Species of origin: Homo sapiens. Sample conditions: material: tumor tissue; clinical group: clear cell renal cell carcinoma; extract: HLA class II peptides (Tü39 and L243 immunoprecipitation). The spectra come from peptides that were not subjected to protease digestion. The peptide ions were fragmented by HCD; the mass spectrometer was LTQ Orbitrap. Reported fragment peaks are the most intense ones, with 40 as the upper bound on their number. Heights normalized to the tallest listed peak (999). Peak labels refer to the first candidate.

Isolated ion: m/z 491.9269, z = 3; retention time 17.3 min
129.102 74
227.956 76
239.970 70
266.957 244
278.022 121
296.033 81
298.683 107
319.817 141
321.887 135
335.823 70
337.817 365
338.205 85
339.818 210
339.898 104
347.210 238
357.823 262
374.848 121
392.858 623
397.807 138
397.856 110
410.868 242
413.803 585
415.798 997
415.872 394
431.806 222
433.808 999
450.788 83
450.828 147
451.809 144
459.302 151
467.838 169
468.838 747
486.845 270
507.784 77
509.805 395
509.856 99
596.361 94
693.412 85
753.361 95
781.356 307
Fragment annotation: [(459.302, "y4"), (596.361, "y5 +H"), (298.683, "y5(2+)"), (693.412, "y6 +P"), (347.210, "y6(2+)"), (781.356, "b7"), (753.361, "a7")]
Best match: (ac)-SAARESHPHGVKR
Estimated probability: 90%
Modifications: acetylation on the N-terminus | Molecular formula: C61H100N24O19 | Precursor error: -0.5 ppm | Matched intensity: 11% | Cleavages seen: 3 of 12 | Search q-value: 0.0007 | Taxon: Homo sapiens | Precursor neutral mass: 1472.759 Da